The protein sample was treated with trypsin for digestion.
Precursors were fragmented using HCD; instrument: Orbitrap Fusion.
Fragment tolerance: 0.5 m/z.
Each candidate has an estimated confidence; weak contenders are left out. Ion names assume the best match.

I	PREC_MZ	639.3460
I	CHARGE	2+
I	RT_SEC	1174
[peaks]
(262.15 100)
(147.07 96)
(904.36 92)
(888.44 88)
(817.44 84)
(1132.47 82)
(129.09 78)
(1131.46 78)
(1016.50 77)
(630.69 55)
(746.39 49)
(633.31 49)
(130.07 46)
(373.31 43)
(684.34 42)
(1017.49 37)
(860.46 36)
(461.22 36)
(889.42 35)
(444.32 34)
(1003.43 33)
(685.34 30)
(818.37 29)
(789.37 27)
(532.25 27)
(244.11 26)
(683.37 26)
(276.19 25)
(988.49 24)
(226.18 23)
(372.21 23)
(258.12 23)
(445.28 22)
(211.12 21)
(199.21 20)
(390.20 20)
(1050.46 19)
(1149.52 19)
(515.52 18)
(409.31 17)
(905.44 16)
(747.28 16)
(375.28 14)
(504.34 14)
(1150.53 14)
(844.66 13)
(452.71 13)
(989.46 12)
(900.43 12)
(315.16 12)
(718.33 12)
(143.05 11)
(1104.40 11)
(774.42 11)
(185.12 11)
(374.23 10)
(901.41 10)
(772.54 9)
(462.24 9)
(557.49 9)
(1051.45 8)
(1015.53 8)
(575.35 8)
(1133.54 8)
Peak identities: y1 +K (147.07) | y2 +D (262.15) | y3 +Q (390.20) | y4 +A (461.22) | y5 +A (532.25) | y7 +EL (774.42) | y8++ +L (444.32) | y9 +Y (1050.46) | b4 (504.34) | b5 +E (633.31) | b6 +L (746.39) | b7 +A (817.44) | b7++ (409.31) | b8 +A (888.44) | b9 +Q (1016.50) | b10 +D (1131.46) | y1-H2O (129.09) | y2-H2O (244.11) | y3-H2O (372.21) | b2-NH3 (211.12) | a9 (988.49) | prec-H2O++ (630.69) | y4 iso1 (462.24) | b6 iso1 (747.28) | b7 iso1 (818.37) | b8 iso1 (889.42) | b9 iso1 (1017.49) | y9 iso1 (1051.45)
Assignment: ARYLELAAQDK, 0.99
Modified residues: none
Formula: C56H92N16O18
Theoretical neutral mass: 1276.6776 Da
Explained intensity: 59%
Bonds covered: 9 of 10
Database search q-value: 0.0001
Order not shown by the fragments: A1-R2